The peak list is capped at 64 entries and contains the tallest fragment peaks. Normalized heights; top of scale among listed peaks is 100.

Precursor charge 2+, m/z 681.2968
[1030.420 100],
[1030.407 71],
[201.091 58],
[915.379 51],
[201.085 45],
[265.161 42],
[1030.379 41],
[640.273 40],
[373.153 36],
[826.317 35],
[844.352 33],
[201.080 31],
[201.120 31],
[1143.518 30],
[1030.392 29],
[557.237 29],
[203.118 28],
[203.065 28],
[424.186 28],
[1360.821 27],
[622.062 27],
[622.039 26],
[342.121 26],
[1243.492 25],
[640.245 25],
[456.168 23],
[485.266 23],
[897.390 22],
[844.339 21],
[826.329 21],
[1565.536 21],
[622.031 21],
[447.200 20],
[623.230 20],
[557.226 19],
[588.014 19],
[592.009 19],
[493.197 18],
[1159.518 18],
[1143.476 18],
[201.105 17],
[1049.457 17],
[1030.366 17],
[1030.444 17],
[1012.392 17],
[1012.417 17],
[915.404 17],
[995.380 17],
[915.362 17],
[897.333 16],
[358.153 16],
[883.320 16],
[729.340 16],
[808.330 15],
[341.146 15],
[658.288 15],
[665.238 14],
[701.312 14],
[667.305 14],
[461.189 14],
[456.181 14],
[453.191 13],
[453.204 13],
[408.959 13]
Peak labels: 447.20 y4+, 342.12 b3+ +DPE, 456.17 b4+ +N, 557.23 b5+ +T, 844.35 b7+ +TW, 915.38 b8+ +A, 1030.41 b9+ +D, 1143.48 b10+ +I, 201.09 y2-H2O+, 640.25 b6-H2O+, 826.33 b7-H2O+, 897.39 b8-H2O+, 1012.39 b9-H2O+, 341.15 int PEN
Interpretation: DPENTTWADIEA
Est. probability: 99%
Alternatives: none
Formula: C58H84N14O24
Mass error: +0.6 ppm
Explained intensity: 25%
Cleavages seen: 7 of 11
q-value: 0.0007
Protein's organism: Homo sapiens
Measured neutral mass: 1360.579 Da
Residues the ladder does not order: D1-E3, T6-W7, E11-A12

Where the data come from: The sample originates from Homo sapiens. Recorded for this sample: run type: fraction series; strain: IHW09084; material: HLA-homozygous B lymphoblastoid cells; medium: RPMI with 15% fetal bovine serum and sodium pyruvate; extract: HLA-DQ-bound peptides (SPVL3 antibody affinity eluate); fraction: RP-HPLC fraction 21. Enzyme field: none; sample not digested. What were the spectra measured on? TripleTOF 5600.